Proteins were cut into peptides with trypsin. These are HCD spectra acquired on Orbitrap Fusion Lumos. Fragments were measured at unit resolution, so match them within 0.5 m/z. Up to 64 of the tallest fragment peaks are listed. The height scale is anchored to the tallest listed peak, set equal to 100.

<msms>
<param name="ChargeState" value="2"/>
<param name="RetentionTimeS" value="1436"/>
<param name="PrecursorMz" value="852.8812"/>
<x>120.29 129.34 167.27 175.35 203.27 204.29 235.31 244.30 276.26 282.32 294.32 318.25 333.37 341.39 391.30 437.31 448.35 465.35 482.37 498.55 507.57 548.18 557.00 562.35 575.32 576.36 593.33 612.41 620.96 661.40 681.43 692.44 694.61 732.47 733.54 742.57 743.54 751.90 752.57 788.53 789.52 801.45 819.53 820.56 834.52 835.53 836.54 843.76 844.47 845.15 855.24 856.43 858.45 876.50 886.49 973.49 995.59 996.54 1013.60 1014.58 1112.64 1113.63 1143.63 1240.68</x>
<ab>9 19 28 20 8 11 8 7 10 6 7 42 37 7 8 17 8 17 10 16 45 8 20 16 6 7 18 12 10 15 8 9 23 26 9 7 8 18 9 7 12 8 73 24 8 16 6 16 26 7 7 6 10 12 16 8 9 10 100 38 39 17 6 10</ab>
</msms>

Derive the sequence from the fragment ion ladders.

For the precursor at m/z 852.8812 in charge state 2+, the neutral mass is 1703.748 Da.

Beginning at water plus a proton (19.018), read the y ions from the C-terminus:
y1 175.35: +156.33 = R
y3 333.37: +158.02 = a gap (could be A + S, or G + T, in either order)
y4 448.35: +114.98 = D
y5 562.35: +114.00 = N
y6 661.40: +99.05 = V
y7 732.47: +71.07 = A
y8 819.53: +87.06 = S
y9 1013.60: +194.07 = H(+57.02)
y10 1112.64: +99.04 = V
y11 1240.68: +128.04 = K/Q
Taking the last y ion from MH+ leaves 464.08 = an open gap

b ladder as read from the N-terminus, with a proton (1.007) as the base:
b2 203.27: +202.26 = a gap (could be A + M, or D + S, or T + T, in either order)
b3 318.25: +114.98 = D
b4 465.35: +147.10 = F
b5 593.33: +127.98 = K/Q
b6 692.44: +99.11 = V
b7 886.49: +194.05 = H(+57.02)
b8 973.49: +87.00 = S
b10 1143.63: +170.14 = a gap (could be A + V, or G + L/I, in either order)

These singly charged ions give only part of the sequence: [202.26]DF(K/Q)VH[Carbamidomethyl]SAVND[158.02]R.

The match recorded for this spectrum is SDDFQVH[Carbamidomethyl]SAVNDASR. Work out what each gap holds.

202.26 = SD (calculated 202.059)
158.02 = AS (calculated 158.069)
Calculated mass 1703.750 Da; observed 1703.748 Da.

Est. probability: 0.90
Ions assigned:
  1013.60 y9
  819.53 y8
  507.57 y9^2
  318.25 b3
  1112.64 y10
  1014.58 y9 isotope
  333.37 y3
  732.47 y7
  820.56 y8 isotope
  694.61 y12^2
  557.00 y10^2
  175.35 y1
  593.33 b5
  751.90 y13^2
  437.31 a4
  465.35 b4
  1113.63 y10 isotope
  498.55 y9-H2O^2
  562.35 y5
  886.49 b7
  661.40 y6
  996.54 y9-NH3
  1240.68 y11
  620.96 y11^2
  858.45 a7
  733.54 y7 isotope
  692.44 b6
  995.59 y9-H2O
  120.29 immonium F
  973.49 b8
  203.27 b2
  448.35 y4
  801.45 y8-H2O
  244.30 y2-H2O
  576.36 b5-NH3
  575.32 b5-H2O
  1143.63 b10